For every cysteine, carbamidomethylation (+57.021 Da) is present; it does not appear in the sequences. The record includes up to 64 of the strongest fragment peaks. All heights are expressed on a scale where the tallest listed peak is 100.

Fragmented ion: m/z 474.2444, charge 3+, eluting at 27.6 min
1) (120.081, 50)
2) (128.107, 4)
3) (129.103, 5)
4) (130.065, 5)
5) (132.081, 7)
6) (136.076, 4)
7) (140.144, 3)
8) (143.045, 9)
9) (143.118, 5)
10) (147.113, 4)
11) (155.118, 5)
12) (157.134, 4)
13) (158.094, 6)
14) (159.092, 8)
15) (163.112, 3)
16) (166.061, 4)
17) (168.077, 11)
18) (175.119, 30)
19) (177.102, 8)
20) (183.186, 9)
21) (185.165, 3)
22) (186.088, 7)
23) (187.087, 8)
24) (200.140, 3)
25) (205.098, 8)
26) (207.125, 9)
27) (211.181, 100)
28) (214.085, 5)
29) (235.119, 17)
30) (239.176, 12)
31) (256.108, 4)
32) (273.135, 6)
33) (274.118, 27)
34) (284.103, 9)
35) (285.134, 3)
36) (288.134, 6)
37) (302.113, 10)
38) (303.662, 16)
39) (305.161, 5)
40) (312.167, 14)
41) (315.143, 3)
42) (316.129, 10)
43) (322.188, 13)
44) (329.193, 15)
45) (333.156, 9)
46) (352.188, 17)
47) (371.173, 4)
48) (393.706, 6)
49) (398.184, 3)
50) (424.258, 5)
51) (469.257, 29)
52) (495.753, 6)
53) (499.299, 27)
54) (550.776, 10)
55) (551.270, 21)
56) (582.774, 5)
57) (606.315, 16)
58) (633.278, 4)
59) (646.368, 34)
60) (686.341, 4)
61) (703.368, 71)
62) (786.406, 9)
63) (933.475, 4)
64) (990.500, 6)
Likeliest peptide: [Delta:H(2)C(2)]-LVQGFM[Oxidation]PHFFR (confidence 90%)
Calculated mass: 1419.7122 Da
Precursor mass error: -0.6 ppm
Cleavages seen: 7 of 10
From protein: Plasminogen activator inhibitor 1 (SERPINE1, P05121)
Location: 128-138
Observed mass: 1419.711 Da
Order not shown by the fragments: L1-V2, Q3-G4, F5-M6
Assigned peaks: y1 175.119; y2 322.188; y3 469.257; y4 606.315; y4^2 303.662; y5 703.368; y5^2 352.188; b2 239.176; b4 424.258; y1-17 158.094; y2-17 305.161; y5-17 686.341; y6-64 786.406; y7-64 933.475; y8-64 990.500; a2 211.181; internal GF-28 177.102; internal QG 186.088; internal GF 205.098; internal PH-28 207.125; internal PH 235.119; internal HF 285.134; internal QGF 333.156; immonium F 120.081

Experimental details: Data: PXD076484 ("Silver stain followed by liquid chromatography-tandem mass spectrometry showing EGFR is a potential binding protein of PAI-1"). Source species: Homo sapiens. Sample details: strain: Panc-1; material: pancreatic ductal adenocarcinoma cells; treatment: pull-down with bait Flag-PAI-1; extract: anti-Flag immunoprecipitate. Protease used: trypsin. Data were collected with HCD fragmentation on Q Exactive Plus.